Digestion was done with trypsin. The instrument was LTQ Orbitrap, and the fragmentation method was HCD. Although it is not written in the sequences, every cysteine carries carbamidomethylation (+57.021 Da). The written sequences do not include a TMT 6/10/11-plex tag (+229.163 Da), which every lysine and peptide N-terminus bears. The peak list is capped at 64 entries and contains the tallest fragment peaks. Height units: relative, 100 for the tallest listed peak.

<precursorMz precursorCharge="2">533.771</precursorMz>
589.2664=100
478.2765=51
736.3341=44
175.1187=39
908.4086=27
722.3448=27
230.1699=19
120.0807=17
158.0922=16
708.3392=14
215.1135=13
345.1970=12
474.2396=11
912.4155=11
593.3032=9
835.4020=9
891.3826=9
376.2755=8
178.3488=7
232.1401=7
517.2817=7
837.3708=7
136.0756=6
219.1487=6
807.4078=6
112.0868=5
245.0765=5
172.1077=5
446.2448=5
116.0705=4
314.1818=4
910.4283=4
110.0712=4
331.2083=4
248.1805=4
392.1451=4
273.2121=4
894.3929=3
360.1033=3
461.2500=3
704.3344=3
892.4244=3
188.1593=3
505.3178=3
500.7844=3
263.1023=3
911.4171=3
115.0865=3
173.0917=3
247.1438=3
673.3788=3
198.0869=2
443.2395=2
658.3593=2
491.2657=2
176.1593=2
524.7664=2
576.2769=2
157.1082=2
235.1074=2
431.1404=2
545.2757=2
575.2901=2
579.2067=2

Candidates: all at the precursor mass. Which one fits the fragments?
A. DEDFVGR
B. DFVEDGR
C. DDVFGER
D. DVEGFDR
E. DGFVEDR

A. Matched ions (b and y): 12 for A, 6 for B, 4 for C, 4 for D and 4 for E.

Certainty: 99%
What each peak is: y1 (175.1187) | y2 (232.1401) | y3 (331.2083) | y4 (478.2765) | y5 (593.3032) | y6 (722.3448) | b1 (345.1970) | b2 (474.2396) | b3 (589.2664) | b4 (736.3341) | b5 (835.4020) | b6 (892.4244) | y1-H2O (157.1082) | y1-NH3 (158.0922) | y2-NH3 (215.1135) | y3-NH3 (314.1818) | y4-NH3 (461.2500) | y5-H2O (575.2901) | y5-NH3 (576.2769) | y6-H2O (704.3344) | a2 (446.2448) | a4 (708.3392) | a5 (807.4078) | precursor-H2O(2+) (524.7664) | int(FV-CO) (219.1487) | int(DF-CO) (235.1074) | int(ED) (245.0765) | int(FV) (247.1438) | int(DF) (263.1023) | int(EDF) (392.1451) | immonium R-NH3 (112.0868) | immonium F (120.0807) | cleaved tag (230.1699)